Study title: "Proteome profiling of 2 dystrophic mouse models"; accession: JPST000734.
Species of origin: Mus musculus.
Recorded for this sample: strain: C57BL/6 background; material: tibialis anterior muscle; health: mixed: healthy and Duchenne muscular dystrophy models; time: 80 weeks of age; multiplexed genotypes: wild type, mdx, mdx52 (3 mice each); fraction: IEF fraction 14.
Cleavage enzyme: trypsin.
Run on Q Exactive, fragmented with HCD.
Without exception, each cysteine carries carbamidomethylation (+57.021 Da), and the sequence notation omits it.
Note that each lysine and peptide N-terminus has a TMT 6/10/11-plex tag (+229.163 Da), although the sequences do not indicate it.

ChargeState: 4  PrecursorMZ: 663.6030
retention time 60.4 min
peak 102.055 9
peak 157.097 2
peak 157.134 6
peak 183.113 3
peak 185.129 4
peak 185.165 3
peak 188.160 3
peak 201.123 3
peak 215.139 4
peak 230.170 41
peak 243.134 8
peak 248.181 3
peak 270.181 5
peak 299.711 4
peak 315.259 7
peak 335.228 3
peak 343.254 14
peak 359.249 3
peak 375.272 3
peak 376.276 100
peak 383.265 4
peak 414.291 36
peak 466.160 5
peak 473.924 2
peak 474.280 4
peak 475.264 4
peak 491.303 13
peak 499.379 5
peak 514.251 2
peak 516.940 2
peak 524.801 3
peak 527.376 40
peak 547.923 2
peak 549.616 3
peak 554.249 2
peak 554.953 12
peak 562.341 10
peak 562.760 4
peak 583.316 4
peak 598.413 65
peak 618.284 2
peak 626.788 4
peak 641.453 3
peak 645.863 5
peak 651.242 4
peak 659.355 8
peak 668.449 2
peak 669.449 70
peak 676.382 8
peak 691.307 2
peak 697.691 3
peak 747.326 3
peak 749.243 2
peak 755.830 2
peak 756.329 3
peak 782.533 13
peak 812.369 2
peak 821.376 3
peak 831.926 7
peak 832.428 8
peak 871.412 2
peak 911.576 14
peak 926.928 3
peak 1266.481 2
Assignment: IAIAALEVLEEENLAENADK with a calcium ion in place of two protons (+37.947 Da) (unlocalised), probability 0.90
Observed mass: 2650.383 Da
Assigned peaks:
y1	376.276
y2	491.303
y3	562.341
y4	676.382
y12(2+)	821.376
b1	343.254
b2	414.291
b3	527.376
b4	598.413
b5	669.449
b6	782.533
b7	911.576
y1-NH3	359.249
y2-NH3	474.280
y11-H2O(2+)	755.830
y11-NH3(2+)	756.329
y12-H2O(2+)	812.369
y14-NH3(2+)	926.928
a1	315.259
a3	499.379
a5	641.453
int AI-CO	157.134
int AI	185.129
int LE-CO	215.139
int LE	243.134
imm E	102.055
tag ion	230.170